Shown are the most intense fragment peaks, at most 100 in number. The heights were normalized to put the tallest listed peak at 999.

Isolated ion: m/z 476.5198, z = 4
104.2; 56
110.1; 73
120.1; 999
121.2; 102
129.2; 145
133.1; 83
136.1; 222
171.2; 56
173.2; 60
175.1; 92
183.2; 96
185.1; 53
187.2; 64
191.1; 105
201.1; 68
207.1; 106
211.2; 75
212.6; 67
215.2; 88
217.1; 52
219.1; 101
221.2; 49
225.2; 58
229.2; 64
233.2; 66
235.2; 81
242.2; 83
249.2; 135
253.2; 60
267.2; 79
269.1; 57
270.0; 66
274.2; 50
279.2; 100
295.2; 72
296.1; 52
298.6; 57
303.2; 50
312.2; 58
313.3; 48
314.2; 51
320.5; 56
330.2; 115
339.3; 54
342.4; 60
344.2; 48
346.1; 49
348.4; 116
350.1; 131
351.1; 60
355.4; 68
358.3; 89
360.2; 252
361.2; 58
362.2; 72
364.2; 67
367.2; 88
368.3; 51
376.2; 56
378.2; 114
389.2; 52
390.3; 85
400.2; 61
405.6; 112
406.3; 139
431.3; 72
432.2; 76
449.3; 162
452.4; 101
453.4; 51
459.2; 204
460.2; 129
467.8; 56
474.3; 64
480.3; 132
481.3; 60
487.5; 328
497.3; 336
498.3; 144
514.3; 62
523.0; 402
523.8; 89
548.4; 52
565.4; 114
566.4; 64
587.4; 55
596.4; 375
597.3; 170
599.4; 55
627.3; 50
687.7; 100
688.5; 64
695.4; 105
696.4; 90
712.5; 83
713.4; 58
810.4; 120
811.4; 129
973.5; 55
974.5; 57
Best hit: LKIPLFFAYDVVHGQR (confidence 99%)
Formula: C92H139N23O21
Calculated mass: 1902.0516 Da
Share of listed intensity explained: 42%
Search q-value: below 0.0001
Observed mass: 1902.050 Da
Ions assigned: 120.1 -> F immonium; 523.0 -> y9++; 596.4 -> y5 or y10++; 497.3 -> y4; 487.5 -> y8++; 360.2 -> y3; 136.1 -> Y immonium; 498.3 -> y4 iso1; 249.2 -> y4++; 810.4 -> y7; 348.4 -> y6++; 565.4 -> b5; 695.4 -> y6; 452.4 -> b4; 175.1 -> y1; 242.2 -> b2; 712.5 -> b6; 110.1 -> H immonium; 355.4 -> b3; 225.2 -> b2-NH3; 361.2 -> y3 iso1; 973.5 -> y8; 548.4 -> b5-NH3; 303.2 -> y2

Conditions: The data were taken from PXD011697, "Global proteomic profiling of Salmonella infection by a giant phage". The sample: organism: Salmonella enterica serovar Typhimurium; material: cells; medium: M9CA medium with glucose. For digestion, trypsin was used. Instrument: Orbitrap Fusion Lumos. Fragment tolerance: 0.5 m/z.